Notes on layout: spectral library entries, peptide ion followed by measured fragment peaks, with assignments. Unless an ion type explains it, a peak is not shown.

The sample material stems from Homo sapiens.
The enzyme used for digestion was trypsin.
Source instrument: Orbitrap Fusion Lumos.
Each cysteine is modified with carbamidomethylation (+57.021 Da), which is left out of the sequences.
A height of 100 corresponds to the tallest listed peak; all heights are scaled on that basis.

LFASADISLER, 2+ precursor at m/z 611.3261
```
x=120.080 y=74 [imm. F]
x=175.118 y=15 [y1]
x=233.164 y=69 [a2]
x=261.159 y=36 [b2]
x=300.155 y=4 [ADI internal]
x=332.197 y=7 [b3]
x=401.216 y=6 [b4-H2O]
x=504.276 y=12 [y4]
x=617.361 y=19 [y5]
x=732.388 y=19 [y6]
x=803.425 y=15 [y7]
x=890.457 y=50 [y8]
x=961.494 y=100 [y9]
x=1108.562 y=16 [y10]
```
Certainty: near certain

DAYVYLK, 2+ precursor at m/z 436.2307
```
x=129.102 y=25 [y1-H2O]
x=130.086 y=14 [y1-NH3]
x=136.076 y=100 [imm. Y]
x=147.113 y=35 [y1]
x=159.076 y=79 [a2]
x=187.072 y=19 [b2]
x=242.187 y=3 [y2-H2O]
x=260.198 y=26 [y2]
x=334.179 y=4 [AYV internal]
x=343.202 y=3 [y5++]
x=350.136 y=7 [b3]
x=423.263 y=37 [y3]
x=426.204 y=19 [YVY internal]
x=522.332 y=36 [y4]
x=685.396 y=36 [y5]
x=756.426 y=3 [y6]
```
Certainty: near certain